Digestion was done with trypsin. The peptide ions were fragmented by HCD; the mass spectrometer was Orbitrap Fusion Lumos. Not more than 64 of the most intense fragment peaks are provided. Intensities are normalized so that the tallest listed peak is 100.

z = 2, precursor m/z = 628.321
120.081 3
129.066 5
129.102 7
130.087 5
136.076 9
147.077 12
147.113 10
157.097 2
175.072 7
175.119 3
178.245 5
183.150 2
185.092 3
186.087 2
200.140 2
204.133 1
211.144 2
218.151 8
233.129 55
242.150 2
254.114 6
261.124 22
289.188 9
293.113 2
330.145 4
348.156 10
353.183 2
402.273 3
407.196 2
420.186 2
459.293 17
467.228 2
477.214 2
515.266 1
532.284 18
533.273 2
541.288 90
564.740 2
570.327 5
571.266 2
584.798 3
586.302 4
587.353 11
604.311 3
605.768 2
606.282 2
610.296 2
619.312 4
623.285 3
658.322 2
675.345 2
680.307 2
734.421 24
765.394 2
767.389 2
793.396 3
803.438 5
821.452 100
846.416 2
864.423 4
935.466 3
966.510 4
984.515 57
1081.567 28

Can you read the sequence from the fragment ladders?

The 2+ precursor ion, m/z 628.321, has neutral mass 1254.627 Da.

y ions, from the C-terminus, starting at water plus a proton (19.018):
y1 147.113: +128.095 = K
y2 218.151: +71.038 = A
y3 289.188: +71.037 = A
y4 402.273: +113.085 = L/I
y5 459.293: +57.020 = G
y6 587.353: +128.060 = Q
y7 734.421: +147.068 = F
y8 821.452: +87.031 = S
y9 984.515: +163.063 = Y
y10 1081.567: +97.052 = P
Step from the last y ion to MH+: 174.07 = tentatively S + S

Combined: {174.07}PYSFQGLAAK. These steps give only the mass of each gap. L stands for leucine or isoleucine, which have the same mass.

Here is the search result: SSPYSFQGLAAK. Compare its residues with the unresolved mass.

174.07: SS, 174.064 by calculation
Its calculated mass is 1254.624 Da, and the precursor gives 1254.627.

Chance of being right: 0.99
Matched peaks:
120.08	Imm-F
129.10	y1-H2O+
130.09	y1-NH3+
136.08	Imm-Y
147.08	a2+
147.11	y1+
157.10	internal-SP-CO
175.07	b2+
185.09	internal-SP
186.09	internal-QG
200.14	y2-H2O+
218.15	y2+
233.13	internal-PY-CO
242.15	internal-GLA
254.11	b3-H2O+
261.12	internal-PY
289.19	y3+
330.15	internal-SPY-H2O
348.16	internal-SPY
402.27	y4+
420.19	internal-SFQG
459.29	y5+
532.28	y10-H2O++
541.29	y10++
570.33	y6-NH3+
584.80	y11++
587.35	y6+
619.31	precursor-H2O++
623.29	internal-PYSFQ
680.31	internal-PYSFQG
734.42	y7+
803.44	y8-H2O+
821.45	y8+
966.51	y9-H2O+
984.52	y9+
1081.57	y10+